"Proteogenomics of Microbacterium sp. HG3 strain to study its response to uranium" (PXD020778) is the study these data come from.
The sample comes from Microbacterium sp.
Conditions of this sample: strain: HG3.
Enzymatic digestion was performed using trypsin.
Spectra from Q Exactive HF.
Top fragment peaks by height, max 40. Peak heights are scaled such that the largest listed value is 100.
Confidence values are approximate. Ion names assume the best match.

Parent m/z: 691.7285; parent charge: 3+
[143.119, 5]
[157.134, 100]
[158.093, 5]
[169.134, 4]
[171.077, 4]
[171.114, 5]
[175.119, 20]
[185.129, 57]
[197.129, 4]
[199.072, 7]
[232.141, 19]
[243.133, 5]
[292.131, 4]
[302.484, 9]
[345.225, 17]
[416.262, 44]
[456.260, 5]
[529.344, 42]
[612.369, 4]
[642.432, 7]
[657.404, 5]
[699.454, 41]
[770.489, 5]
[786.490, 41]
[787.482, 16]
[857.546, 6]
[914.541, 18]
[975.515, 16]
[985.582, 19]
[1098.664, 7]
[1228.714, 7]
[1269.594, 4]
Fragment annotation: {"int. GI-CO": 143.12, "a2+": 157.13, "y1-NH3+": 158.09, "int. GI": 171.11, "y1+": 175.12, "b2+": 185.13, "y2+": 232.14, "int. LE": 243.13, "int. SFG": 292.13, "y3+": 345.23, "y4+": 416.26, "y5+": 529.34, "y6+": 642.43, "y7+": 699.45, "y8+": 786.49, "y9+": 914.54, "b9+": 975.52, "y10+": 985.58, "y11+": 1098.66}
Leading candidate: ALESFGIKEIAQSGLLAIGR (99%)
Monoisotopic mass: 2072.1630 Da; Precursor error: +0.3 ppm; Cleavages seen: 12 of 19; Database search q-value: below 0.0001; Order not fixed by the main ion series: A1-L2, E3-E9